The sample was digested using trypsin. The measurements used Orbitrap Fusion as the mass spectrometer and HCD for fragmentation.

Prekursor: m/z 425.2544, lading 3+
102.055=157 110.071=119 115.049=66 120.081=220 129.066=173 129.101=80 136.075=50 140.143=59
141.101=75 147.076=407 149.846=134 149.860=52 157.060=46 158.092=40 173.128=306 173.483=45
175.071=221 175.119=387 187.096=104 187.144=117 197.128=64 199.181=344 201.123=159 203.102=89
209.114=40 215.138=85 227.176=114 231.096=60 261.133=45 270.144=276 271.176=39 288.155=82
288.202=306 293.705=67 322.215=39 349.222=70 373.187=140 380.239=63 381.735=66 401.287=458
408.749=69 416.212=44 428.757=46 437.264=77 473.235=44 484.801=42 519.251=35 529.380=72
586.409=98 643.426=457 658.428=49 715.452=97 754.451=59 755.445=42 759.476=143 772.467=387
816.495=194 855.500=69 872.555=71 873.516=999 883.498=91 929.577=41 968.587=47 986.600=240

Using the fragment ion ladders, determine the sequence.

The uncharged mass of the precursor at m/z 425.2544 (3+) is 1272.741 Da.

y ladder as read from the C-terminus, with water plus a proton (19.018) as the base:
y1 175.119: +156.101 = R
y2 288.202: +113.083 = L/I
y3 401.287: +113.085 = L/I
y? 643.426: +242.139 = a gap (could be E + L/I, or K + N, in either order)
y? 772.467: +129.041 = E
y? 873.516: +101.049 = T
y? 986.600: +113.084 = L/I
From the last y ion to the whole peptide (MH+): 287.15 = a gap (could be M + R, in either order)

b series (read from the N-terminus; start 1.007, a proton):
b2 175.071: +174.064 = perhaps S + S
b3 288.155: +113.084 = L/I

Partial sequence: [174.064 Da]LLTE[242.139 Da]LLR. Any L could be I.

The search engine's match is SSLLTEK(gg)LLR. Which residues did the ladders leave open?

SS accounts for the 174.064 gap (calc. 174.064).
K(gg) accounts for the 242.139 gap (calc. 242.138).
Calculated mass 1272.740 Da; observed 1272.741 Da.

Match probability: 99%
Matched peaks:
mz,ion
102.06,imm. E
147.08,a2
157.06,b2-H2O
158.09,y1-NH3
173.13,int SL-CO
175.07,b2
175.12,y1
187.14,int LT-CO
197.13,int LT-H2O
199.18,int LL-CO
201.12,int SL
203.10,int TE-CO
215.14,int LT
227.18,int LL
231.10,int TE
270.14,b3-H2O
271.18,y2-NH3
288.16,b3
288.20,y2
322.22,y4(2+)
401.29,y3
437.26,y6(2+)
473.24,int TEK(gg)
484.80,y7-H2O(2+)
643.43,y4
754.45,y5-H2O
755.45,y5-NH3
772.47,y5
855.50,y6-H2O
873.52,y6
968.59,y7-H2O
986.60,y7